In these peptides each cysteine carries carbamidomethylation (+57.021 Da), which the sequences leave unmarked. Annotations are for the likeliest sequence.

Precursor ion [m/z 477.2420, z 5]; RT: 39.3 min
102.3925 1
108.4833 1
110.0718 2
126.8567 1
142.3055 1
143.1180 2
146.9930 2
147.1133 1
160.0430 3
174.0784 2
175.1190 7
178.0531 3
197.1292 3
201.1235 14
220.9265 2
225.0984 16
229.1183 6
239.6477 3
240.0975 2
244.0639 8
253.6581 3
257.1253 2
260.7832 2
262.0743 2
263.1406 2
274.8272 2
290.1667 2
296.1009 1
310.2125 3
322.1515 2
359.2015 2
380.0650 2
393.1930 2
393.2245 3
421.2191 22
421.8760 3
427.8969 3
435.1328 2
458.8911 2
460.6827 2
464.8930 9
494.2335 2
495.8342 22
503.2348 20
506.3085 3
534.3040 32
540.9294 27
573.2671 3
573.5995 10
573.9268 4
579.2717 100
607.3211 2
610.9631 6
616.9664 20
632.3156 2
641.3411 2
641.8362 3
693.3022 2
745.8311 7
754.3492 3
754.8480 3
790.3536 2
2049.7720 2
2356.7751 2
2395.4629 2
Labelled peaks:
579.2717 → y13+++
534.3040 → b5+
540.9294 → y12+++
421.2191 → b4+
503.2348 → y11+++
616.9664 → y14+++
225.0984 → b2+
201.1235 → int. ID-CO
464.8930 → y10+++
175.1190 → y1+
745.8311 → y11-NH3++
229.1183 → int. ID
421.8760 → y9+++
310.2125 → int. PVI
754.8480 → y11++ iso1
393.2245 → a4+
506.3085 → a5+
197.1292 → int. PV
754.3492 → y11++
239.6477 → y3++
322.1515 → b3+
632.3156 → y9++
110.0718 → immonium H
257.1253 → int. QQ
Match: SHPVIIDLDEEDRQQEFRR, probability 0.99
Formula: C101H160N32O35 | Monoisotopic mass: 2381.1724 Da | Error: +0.5 ppm | Intensity explained: 72% | Bonds covered: 11 of 18 | Protein's organism: Homo sapiens | Residues whose order the peaks leave open: S1-H2, E11-E16, F17-R18

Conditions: Sample source (organism): Homo sapiens. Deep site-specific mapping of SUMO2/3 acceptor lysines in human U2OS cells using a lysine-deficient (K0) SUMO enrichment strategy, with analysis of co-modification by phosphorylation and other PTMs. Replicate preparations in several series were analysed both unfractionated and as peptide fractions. Sample details: strain: U2OS; material: cells; method: Q Exactive HF; fraction: F2. Digestion was done with trypsin. Tandem mass spectra were obtained by HCD.